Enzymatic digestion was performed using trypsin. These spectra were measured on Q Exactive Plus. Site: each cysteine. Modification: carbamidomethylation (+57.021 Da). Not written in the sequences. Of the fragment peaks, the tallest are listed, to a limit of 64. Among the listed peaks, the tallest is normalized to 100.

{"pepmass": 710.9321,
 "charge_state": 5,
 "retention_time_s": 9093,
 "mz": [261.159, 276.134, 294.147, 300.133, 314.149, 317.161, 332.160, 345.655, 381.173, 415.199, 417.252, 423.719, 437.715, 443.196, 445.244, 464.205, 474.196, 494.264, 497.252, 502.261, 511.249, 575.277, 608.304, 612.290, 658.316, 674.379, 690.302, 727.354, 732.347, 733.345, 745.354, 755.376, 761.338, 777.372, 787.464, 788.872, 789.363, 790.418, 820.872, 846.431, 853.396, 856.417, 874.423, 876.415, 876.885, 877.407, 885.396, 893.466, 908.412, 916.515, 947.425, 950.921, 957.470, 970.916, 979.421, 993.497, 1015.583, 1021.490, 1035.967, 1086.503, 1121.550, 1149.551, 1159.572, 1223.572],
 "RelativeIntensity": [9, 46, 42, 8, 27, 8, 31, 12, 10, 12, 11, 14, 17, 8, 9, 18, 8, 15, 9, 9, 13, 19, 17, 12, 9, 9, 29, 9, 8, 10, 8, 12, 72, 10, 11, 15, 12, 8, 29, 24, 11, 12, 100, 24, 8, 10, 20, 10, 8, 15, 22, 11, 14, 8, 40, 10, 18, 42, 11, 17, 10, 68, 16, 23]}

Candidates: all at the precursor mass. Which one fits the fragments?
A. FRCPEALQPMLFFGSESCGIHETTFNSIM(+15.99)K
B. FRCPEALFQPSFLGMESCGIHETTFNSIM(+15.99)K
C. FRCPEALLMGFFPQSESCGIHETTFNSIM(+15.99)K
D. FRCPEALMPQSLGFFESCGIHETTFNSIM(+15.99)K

The answer is FRCPEALFQPSFLGMESCGIHETTFNSIM(+15.99)K, option B. Compare the matched b and y ions: 19 for A, 25 for B, 19 for C and 20 for D.

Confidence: 0.99
Fragment assignments: 261.159 internal LF; 276.134 internal FQ; 294.147 y2; 314.149 internal PSF-H2O; 332.160 internal PSF; 345.655 b5 2+; 381.173 b6 2+; 437.715 b7 2+; 445.244 internal PSFL; 464.205 b3; 494.264 y4; 511.249 b8 2+; 575.277 b9 2+; 608.304 y5; 612.290 y10 2+; 658.316 b11-H2O 2+; 690.302 b5; 732.347 b12-NH3 2+; 733.345 a6; 755.376 y6; 761.338 b6; 788.872 y14-CH4SO 2+; 820.872 y14 2+; 846.431 a7; 853.396 y15-CH4SO 2+; 856.417 y7; 874.423 b7; 876.885 y15-NH3 2+; 885.396 y15 2+; 893.466 y8-CH4SO; 947.425 y17-CH4SO 2+; 950.921 y16 2+; 957.470 y8; 970.916 y17-NH3 2+; 979.421 y17 2+; 993.497 a8; 1021.490 b8; 1035.967 y18 2+; 1086.503 y9; 1121.550 a9; 1149.551 b9; 1159.572 y10-CH4SO; 1223.572 y10